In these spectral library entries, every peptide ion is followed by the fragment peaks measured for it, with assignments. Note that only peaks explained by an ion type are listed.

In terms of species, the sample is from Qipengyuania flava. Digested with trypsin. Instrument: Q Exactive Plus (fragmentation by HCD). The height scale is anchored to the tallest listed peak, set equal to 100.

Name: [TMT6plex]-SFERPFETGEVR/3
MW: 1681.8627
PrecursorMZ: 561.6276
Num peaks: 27
102.055 20 imm E
112.087 22 imm R-NH3
120.081 19 imm F
158.092 23 y1-NH3
175.119 74 y1
187.071 6 internal GE
201.123 13 internal EV-CO
229.118 10 internal EV
230.170 60 whole tag
257.160 8 y2-NH3
274.187 100 y2
317.201 10 b1
375.210 26 b4(2+)
415.224 7 b5-NH3(2+)
436.274 6 a2
460.252 10 y4
464.271 23 b2
593.313 22 b3
640.823 14 b9(2+)
672.327 8 y6-H2O
683.837 6 y11(2+)
690.341 18 y6
705.347 81 b10(2+)
732.385 28 b4-NH3
754.877 13 b11(2+)
837.406 12 y7
934.459 34 y8
Est. probability: 0.99

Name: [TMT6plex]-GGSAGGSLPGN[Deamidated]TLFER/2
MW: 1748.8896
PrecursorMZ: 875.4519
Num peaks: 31
112.087 3 imm R-NH3
120.081 3 imm F
158.091 2 y1-NH3
175.118 33 y1
215.139 2 internal TL
230.170 25 whole tag
287.191 3 b1
304.161 4 y2
344.212 3 b2
403.248 2 a3
431.244 10 b3
434.201 7 y3-NH3
451.228 2 y3
474.285 3 a4
502.281 7 b4
616.324 4 b6
665.360 100 y5
675.362 3 a7
703.354 22 b7
780.392 8 y6
788.446 10 a8
816.438 41 b8
866.447 9 p-H2O(2+)
917.430 4 y8-NH3
934.462 15 y8
970.504 3 b10
1085.541 35 b11
1134.567 3 y10
1186.580 2 b12
1319.646 3 y13
1575.782 3 b15
Est. probability: 0.99

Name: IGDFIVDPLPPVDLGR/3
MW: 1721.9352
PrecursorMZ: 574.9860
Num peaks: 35
112.087 4 imm R-NH3
120.081 64 imm F
143.118 3 a2
158.092 8 y1-NH3
169.133 17 internal PV-CO
171.113 4 b2
175.119 22 y1
183.149 24 internal PL-CO
185.092 7 internal DP-CO
197.128 9 internal PV
211.143 17 internal PL
213.087 10 internal DP
233.164 10 internal FI-CO
261.159 11 internal FI
263.102 6 internal DF
286.138 20 b3
312.155 15 internal VDP
320.124 18 internal GDF
326.171 6 internal DPL
328.689 40 y6(2+)
345.223 56 y3
377.215 71 y7(2+)
405.212 21 a4
409.208 11 internal PPVD
433.207 24 b4
460.248 22 y4
475.253 3 internal DFIV
518.294 15 a5
546.292 17 b5
559.319 18 y5
645.359 9 b6
656.371 79 y6
736.400 4 y7-NH3
753.424 100 y7
760.387 15 b7
Est. probability: 0.99

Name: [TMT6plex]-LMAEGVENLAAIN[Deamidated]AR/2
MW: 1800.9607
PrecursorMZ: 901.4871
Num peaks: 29
112.087 1 imm R-NH3
158.092 5 y1-NH3
175.118 14 y1
229.129 5 y2-NH3
230.170 32 whole tag
246.156 100 y2
315.259 15 a1
343.253 32 b1
344.155 3 y3-NH3
361.182 13 y3
446.299 2 a2
474.294 9 b2
545.333 7 b3
646.377 1 a4
674.376 8 b4
731.397 6 b5
802.466 3 a6
830.468 5 b6
843.460 3 y8
892.484 1 p-H2O(2+)
959.508 6 b7
1073.546 8 b8
1128.584 3 y11
1186.636 5 b9
1257.660 7 b10
1328.693 6 b11
1441.780 1 b12
1459.725 4 y14
1556.809 9 b13
Est. probability: 0.99

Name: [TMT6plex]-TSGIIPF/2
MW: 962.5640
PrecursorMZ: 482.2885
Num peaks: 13
120.081 4 imm F
230.170 7 whole tag
263.138 100 y2
331.216 2 b1
376.224 1 y3
418.248 5 b2
447.275 2 a3
457.260 2 b3-H2O
475.270 53 b3
560.359 46 a4
588.354 98 b4
673.445 8 a5
701.436 26 b5
Est. probability: 0.95